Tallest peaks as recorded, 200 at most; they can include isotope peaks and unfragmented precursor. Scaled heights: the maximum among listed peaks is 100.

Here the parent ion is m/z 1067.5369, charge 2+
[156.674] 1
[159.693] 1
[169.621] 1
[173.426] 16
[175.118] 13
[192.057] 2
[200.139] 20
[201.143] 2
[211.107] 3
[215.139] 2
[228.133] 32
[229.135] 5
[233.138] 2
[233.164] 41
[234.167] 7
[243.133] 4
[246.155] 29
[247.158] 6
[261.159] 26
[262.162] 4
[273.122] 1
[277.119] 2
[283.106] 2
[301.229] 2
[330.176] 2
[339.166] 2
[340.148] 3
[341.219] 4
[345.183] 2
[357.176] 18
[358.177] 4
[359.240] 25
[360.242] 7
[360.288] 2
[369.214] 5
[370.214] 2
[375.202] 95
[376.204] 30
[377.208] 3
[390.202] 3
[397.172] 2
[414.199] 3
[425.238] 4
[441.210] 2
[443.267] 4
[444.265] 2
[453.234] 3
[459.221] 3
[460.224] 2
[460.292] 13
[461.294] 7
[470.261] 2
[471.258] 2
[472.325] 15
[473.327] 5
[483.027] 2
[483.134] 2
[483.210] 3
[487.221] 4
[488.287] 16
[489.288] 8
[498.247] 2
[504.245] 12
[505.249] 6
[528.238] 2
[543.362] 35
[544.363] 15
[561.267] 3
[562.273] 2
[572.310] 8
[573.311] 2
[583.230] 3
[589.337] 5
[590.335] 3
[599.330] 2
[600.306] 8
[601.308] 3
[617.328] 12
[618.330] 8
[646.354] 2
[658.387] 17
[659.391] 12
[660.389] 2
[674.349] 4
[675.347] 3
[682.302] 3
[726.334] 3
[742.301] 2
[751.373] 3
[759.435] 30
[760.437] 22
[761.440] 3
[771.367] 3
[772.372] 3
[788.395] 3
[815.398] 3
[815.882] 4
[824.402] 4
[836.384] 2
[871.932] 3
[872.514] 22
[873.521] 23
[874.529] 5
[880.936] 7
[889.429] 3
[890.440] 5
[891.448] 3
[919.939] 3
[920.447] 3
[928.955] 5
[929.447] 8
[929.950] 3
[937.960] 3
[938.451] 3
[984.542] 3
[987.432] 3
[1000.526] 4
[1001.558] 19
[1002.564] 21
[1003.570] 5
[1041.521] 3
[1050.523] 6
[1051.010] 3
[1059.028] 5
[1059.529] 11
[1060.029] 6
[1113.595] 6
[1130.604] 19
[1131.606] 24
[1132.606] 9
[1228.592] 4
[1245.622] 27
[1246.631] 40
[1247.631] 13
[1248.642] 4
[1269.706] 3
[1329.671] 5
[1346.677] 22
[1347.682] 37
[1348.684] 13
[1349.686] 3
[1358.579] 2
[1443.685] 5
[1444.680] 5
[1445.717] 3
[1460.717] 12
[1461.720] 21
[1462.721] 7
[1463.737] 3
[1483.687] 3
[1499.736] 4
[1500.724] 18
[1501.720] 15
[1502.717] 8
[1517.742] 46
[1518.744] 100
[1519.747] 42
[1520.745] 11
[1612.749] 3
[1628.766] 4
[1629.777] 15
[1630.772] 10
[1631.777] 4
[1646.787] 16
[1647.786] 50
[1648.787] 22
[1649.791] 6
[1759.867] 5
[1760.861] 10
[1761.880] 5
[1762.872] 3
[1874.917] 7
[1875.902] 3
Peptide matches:
1. FINLEGNTDEELTDALIAR (near certain)
PTMs: none
Formula: C92H148N24O34
Calculated mass: 2133.0590 Da
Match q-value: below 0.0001
From protein: Iron-containing alcohol dehydrogenase (WMQ36_09375, A0ABV1D474)
Protein's organism: Enterocloster hominis
Fragment ions: y1 = 175.118; y2 = 246.155; y3 = 359.240; y4 = 472.325; y5 = 543.362; y6 = 658.387; y7 = 759.435; y8 = 872.514; y9 = 1001.558; y10 = 1130.604; y11 = 1245.622; y12 = 1346.677; y13 = 1460.717; y14 = 1517.742; y15 = 1646.787; y16 = 1759.867; b2 = 261.159; b3 = 375.202; b4 = 488.287; b5 = 617.328; b6 = 674.349; b7 = 788.395; y9-NH3 = 984.542; y11-NH3 = 1228.592; y13-NH3 = 1443.685; y14-H2O = 1499.736; y14-NH3 = 1500.724; y15-H2O = 1628.766; y16-NH3++ = 871.932; y17-NH3++ = 928.955; b4-NH3 = 471.258; b5-NH3 = 600.306; b7-NH3 = 771.367; b9-NH3 = 987.432; a2 = 233.164; a4 = 460.292; a5 = 589.337; a6 = 646.354; prec-NH3++ = 1059.028; internal IN-CO = 200.139; internal LT = 215.139; internal IN = 228.133; internal LE = 243.133; internal NLE-H2O = 339.166; internal INL = 341.219; internal NLE = 357.176; internal NLEG = 414.199; internal INLE = 470.261; internal IN-CO M+1 = 201.143; internal IN M+1 = 229.135; a2 M+1 = 234.167; y2 M+1 = 247.158; b2 M+1 = 262.162; internal NLE M+1 = 358.177; y3 M+1 = 360.242; b3 M+1 = 376.204; b3 M+2 = 377.208; a4 M+1 = 461.294; y4 M+1 = 473.327; b4 M+1 = 489.288; y5 M+1 = 544.363; a5 M+1 = 590.335; b5-NH3 M+1 = 601.308; b5 M+1 = 618.330; y6 M+1 = 659.391; y6 M+2 = 660.389; b6 M+1 = 675.347; y7 M+1 = 760.437; y7 M+2 = 761.440; b7-NH3 M+1 = 772.372; y8 M+1 = 873.521; y8 M+2 = 874.529; y9 M+1 = 1002.564; y9 M+2 = 1003.570; prec-NH3++ M+1 = 1059.529; prec-NH3++ M+2 = 1060.029; y10 M+1 = 1131.606; y10 M+2 = 1132.606; y11 M+1 = 1246.631; y11 M+2 = 1247.631; y11 M+3 = 1248.642; y13-NH3 M+1 = 1444.680; y13 M+1 = 1461.720; y13 M+2 = 1462.721; y13 M+3 = 1463.737; y14-NH3 M+1 = 1501.720; y14-NH3 M+2 = 1502.717; y16 M+1 = 1760.861

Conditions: Study of urolithin metabolism by gut Enterocloster species. Cultures of E. asparagiformis, E. citroniae and E. pacaense were treated with urolithin M6 or DMSO vehicle, and untargeted proteomics was used to find proteins induced by the urolithin, leading to a 10-hydroxy urolithin dehydroxylase operon (uxd). Conditions of this sample: material: cell lysate; treatment: vehicle (DMSO); time: 4 h. Cleaved with trypsin. These spectra were measured on Orbitrap Fusion.